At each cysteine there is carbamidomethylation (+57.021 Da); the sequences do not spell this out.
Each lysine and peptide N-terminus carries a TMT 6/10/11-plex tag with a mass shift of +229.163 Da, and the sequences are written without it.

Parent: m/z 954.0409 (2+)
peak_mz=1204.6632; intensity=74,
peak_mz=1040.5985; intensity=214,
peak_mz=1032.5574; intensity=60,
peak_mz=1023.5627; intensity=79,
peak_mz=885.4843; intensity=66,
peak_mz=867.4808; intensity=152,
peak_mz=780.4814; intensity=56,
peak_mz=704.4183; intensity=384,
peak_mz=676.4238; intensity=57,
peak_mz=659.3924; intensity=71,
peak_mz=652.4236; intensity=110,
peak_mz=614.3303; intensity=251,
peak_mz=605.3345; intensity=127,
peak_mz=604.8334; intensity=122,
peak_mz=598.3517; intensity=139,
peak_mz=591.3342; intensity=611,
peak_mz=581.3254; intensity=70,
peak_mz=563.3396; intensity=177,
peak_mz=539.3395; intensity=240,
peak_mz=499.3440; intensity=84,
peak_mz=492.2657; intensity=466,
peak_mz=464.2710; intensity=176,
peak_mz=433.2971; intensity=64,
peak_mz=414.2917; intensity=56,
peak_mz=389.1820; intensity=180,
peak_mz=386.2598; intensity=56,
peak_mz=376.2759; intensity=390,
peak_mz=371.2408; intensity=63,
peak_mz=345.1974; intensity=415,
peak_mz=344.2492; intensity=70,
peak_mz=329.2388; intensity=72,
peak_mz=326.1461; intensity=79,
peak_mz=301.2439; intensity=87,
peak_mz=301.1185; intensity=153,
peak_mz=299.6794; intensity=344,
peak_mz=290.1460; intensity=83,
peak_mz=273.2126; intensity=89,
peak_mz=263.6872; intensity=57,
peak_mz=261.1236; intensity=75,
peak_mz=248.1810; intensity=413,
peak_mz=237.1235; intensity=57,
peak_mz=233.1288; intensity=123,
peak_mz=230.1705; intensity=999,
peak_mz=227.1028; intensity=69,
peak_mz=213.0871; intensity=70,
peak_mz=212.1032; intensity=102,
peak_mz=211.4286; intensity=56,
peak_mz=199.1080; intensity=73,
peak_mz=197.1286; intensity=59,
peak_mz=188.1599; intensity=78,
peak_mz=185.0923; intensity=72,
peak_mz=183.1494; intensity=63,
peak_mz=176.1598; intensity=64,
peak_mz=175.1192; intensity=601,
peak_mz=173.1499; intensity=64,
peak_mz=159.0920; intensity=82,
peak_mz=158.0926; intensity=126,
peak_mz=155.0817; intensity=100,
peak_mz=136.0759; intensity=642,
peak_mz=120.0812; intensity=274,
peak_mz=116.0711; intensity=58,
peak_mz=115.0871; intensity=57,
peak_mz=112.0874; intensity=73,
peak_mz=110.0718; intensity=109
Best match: DFVIYPYQIYK (almost certain, 99%)
Elemental formula: C89[13C]8H141N15[15N]2O22
Bonds covered: 9 of 10
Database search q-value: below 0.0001
Protein: Indole-3-glycerol phosphate synthase (trpC, Q8KPR4)
Organism: Synechococcus elongatus
Peak annotations:
- imm F, 120.0812
- imm Y, 136.0759
- cleaved tag, 230.1705
- YP-CO internal, 233.1288
- YP internal, 261.1236
- b1, 345.1974
- y1, 376.2759
- PYQ internal, 389.1820
- a2, 464.2710
- b2, 492.2657
- y2, 539.3395
- a3, 563.3396
- b3, 591.3342
- y3, 652.4236
- a4, 676.4238
- b4, 704.4183
- y4, 780.4814
- b5, 867.4808
- y6-NH3, 1023.5627
- y6, 1040.5985

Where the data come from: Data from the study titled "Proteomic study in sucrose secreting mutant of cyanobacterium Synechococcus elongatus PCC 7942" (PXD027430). Sample source (organism): Synechococcus elongatus PCC 7942 = FACHB-805. Proteomic analysis of a Synechococcus elongatus PCC 7942 strain engineered for inducible sucrose secretion, to see how sucrose export changes the proteome. Samples were TMT-labelled and pooled, so the single run holds several conditions mixed together. Recorded for this sample: strain: PCC 7942. Cleaved with trypsin. Acquisition instrument: Q Exactive HF.